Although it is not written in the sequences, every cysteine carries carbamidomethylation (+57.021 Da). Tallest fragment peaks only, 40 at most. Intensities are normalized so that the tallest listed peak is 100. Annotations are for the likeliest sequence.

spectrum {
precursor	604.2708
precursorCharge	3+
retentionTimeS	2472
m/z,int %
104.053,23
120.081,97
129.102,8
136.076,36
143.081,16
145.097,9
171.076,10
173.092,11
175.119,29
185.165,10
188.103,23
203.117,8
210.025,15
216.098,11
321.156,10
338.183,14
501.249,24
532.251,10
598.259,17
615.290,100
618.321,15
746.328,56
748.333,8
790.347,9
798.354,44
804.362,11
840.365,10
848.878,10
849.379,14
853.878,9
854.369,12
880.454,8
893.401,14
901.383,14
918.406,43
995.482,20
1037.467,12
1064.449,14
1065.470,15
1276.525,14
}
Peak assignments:
y4 615.29
imm. F 120.08
y5 746.33
y12++ 798.35
b8 918.41
imm. Y 136.08
y1 175.12
y3 501.25
a2 188.10
imm. M 104.05
prec-H2O+++ 598.26
b9 1065.47
y2 338.18
b8-NH3 901.38
y6 893.40
y13++ M+1 849.38
y8 1064.45
y10 1276.53
b2 216.10
b7 804.36
y2-NH3 321.16
y13++ 848.88
y13-NH3++ 840.37
YRPD internal 532.25
Best candidate: NTYRPDGNFMNYYR
Certainty: 0.99
Other contenders: none in contention
Modifications: none
Monoisotopic mass: 1809.7893 Da
Mass error: +0.7 ppm
Matched intensity: 78%
Cleavages seen: 11 of 13
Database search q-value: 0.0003
Observed mass: 1809.791 Da
Residues the ladder does not order: Y3-R4, P5-D6

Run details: The digesting enzyme was trypsin. Acquisition: HCD on Q Exactive.